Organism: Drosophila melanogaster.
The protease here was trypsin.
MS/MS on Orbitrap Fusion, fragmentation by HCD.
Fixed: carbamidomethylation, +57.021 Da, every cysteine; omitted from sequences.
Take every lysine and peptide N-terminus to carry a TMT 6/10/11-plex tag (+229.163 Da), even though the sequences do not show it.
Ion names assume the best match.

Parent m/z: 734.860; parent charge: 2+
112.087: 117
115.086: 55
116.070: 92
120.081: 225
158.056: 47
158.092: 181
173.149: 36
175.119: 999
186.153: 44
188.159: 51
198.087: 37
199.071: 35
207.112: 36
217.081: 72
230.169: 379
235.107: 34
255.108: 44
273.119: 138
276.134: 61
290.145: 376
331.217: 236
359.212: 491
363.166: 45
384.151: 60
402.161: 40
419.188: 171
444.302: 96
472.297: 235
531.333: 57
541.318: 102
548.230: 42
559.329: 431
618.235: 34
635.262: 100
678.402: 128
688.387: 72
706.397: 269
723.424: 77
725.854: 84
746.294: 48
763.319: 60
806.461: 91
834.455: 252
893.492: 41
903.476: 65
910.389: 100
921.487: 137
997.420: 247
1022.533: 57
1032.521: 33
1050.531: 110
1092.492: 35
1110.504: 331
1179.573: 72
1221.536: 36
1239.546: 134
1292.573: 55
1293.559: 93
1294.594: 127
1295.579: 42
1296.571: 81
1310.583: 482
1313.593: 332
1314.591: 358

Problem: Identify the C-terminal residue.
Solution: Arginine (R).

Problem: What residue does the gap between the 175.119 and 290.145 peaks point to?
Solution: The observed gap, 115.026, agrees with the residue mass of aspartate (D), 115.027.

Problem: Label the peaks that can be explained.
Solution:
ion	m/z
y(1)	175.119
b(1)	359.212
b(3)	559.329
intact tag	230.169
y(2)	290.145
y(9)	1110.504
b(4)	706.397
b(5)	834.455
y(8)	997.420
a(1)	331.217
b(2)	472.297
imm F	120.081
y(1)-NH3	158.092
y(3)	419.188
y(2)-NH3	273.119
b(6)	921.487
a(4)	678.402
b(9)	1294.594
imm R-NH3	112.087
b(7)	1050.531
b(3)-H2O	541.318
y(5)	635.262
y(7)	910.389
a(2)	444.302
a(5)	806.461
precursor-H2O(2+)	725.854
internal SE	217.081
b(8)	1179.573
b(4)-H2O	688.387
b(6)-H2O	903.476
internal FQ	276.134
y(6)	763.319
a(7)	1022.533
a(3)	531.333
y(6)-NH3	746.294
internal SFQ	363.166
y(4)	548.230
a(6)	893.492
y(3)-NH3	402.161
internal SF-CO	207.112
internal SE-H2O	199.071
y(9)-H2O	1092.492
internal SF	235.107
y(5)-NH3	618.235
b(7)-H2O	1032.521

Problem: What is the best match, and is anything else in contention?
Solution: ELSFQSEEDR
Confidence: high, 99%

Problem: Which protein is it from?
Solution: Myosin heavy chain, muscle (Mhc, P05661), residues 1848 to 1857 (not unique: other genes encoding it, 1).

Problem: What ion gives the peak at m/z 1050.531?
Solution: Peak at m/z 1050.531, assigned b(7): the first 7 residues (ELSFQSE), charge 1+.

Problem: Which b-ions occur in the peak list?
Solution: b1, b2, b3, b4, b5, b6, b7, b8 and b9.

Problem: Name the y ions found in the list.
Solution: y1, y2, y3, y4, y5, y6, y7, y8 and y9.